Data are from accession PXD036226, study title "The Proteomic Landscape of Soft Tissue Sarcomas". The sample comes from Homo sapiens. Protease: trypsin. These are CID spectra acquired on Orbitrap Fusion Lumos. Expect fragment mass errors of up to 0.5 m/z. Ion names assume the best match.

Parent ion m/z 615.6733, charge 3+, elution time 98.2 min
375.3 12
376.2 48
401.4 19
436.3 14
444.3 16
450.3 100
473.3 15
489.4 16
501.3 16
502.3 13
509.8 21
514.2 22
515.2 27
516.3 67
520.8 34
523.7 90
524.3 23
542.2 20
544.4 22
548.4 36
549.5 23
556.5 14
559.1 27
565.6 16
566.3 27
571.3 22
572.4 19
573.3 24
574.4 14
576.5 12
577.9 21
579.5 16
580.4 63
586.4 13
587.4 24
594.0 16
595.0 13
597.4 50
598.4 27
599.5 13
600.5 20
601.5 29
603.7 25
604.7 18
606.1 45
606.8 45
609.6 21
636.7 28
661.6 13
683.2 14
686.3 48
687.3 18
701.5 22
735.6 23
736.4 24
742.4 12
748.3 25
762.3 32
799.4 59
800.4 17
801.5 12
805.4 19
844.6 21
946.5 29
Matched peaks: y4 at 444.3, b6^2 at 450.3, b7^2 at 523.7, y9^2 at 542.2, y5 at 573.3, b8^2 at 580.4, y10^2 at 606.8, b9^2 at 636.7, y6 at 686.3, y6 isotope at 687.3, b10^2 at 701.5, b5 at 762.3, y7 at 799.4, y7 isotope at 800.4, y8 at 946.5
Likeliest peptide: [TMT6plex]-C[Carbamidomethyl]SGVEHFILEVIGR (99%)
Modifications: a TMT 6/10/11-plex tag on the N-terminus and carbamidomethylation on C1 | Precursor mass error: +8.8 ppm | Bond coverage: 7 of 13 | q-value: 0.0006 | Protein: Protein O-glucosyltransferase 1 (POGLUT1, Q8NBL1) | Protein positions: 108-121